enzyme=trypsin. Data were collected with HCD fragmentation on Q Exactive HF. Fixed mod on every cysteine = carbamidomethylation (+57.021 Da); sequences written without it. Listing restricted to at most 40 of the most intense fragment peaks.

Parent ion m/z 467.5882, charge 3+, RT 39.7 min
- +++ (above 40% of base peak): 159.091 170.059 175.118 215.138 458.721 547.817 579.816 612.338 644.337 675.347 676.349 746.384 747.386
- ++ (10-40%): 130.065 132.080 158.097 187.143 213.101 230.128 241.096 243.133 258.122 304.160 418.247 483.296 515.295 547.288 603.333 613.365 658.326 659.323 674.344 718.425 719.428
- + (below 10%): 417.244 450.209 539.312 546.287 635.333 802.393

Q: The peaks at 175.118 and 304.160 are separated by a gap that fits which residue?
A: The match is glutamate (E): gap 129.042, residue mass 129.043.

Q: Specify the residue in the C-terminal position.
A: Arginine, R.

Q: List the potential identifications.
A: LEELM(ox)RPIVER - very strong

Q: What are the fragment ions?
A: y9-CH4SO²⁺ = 547.817 | y9²⁺ = 579.816 | y10²⁺ = 644.337 | y10-CH4SO²⁺ = 612.338 | a2 = 215.138 | y1 = 175.118 | b2 = 243.133 | y8-CH4SO²⁺ = 483.296 | y8²⁺ = 515.295 | y5 = 613.365 | y2 = 304.160 | y10-H2O²⁺ = 635.333

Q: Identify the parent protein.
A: Chaperone protein DnaK (dnaK, A0A060HMF2), residues 282 to 292.

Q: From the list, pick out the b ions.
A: b2.